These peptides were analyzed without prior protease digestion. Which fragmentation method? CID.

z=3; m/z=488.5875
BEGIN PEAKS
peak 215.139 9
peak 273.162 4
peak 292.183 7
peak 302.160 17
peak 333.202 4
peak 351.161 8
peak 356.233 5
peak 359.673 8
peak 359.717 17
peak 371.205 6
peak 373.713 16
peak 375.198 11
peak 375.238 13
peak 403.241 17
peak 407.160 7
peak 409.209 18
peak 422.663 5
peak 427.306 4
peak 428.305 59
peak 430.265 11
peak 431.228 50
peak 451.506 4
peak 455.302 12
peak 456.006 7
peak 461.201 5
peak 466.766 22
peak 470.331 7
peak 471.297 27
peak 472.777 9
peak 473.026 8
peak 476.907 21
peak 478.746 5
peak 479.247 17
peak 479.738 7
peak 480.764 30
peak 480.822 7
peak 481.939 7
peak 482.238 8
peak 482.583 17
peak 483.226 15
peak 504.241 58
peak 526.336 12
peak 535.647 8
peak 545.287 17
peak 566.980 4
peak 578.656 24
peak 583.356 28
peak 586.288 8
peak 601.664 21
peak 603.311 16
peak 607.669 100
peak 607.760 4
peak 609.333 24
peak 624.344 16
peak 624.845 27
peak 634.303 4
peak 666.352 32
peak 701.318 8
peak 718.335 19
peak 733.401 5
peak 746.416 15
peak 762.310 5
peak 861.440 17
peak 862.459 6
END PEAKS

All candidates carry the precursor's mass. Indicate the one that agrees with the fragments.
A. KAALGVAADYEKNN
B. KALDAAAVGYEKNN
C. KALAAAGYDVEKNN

C
How many b and y ions does each candidate match? 6 for A, 6 for B and 18 for C.

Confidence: secure, 99%
Peak annotations: 375.198 -> y3; 504.241 -> y4; 603.311 -> y5; 302.160 -> y5++; 718.335 -> y6; 359.673 -> y6++; 455.302 -> b5; 526.336 -> b6; 583.356 -> b7; 292.183 -> b7++; 746.416 -> b8; 373.713 -> b8++; 861.440 -> b9; 431.228 -> b9++; 480.764 -> b10++; 545.287 -> b11++; 609.333 -> b12++; 666.352 -> b13++; 586.288 -> y5-NH3; 701.318 -> y6-NH3; 351.161 -> y6-NH3++; 461.201 -> y8-NH3++; 427.306 -> a5; 482.583 -> precursor-H2O+++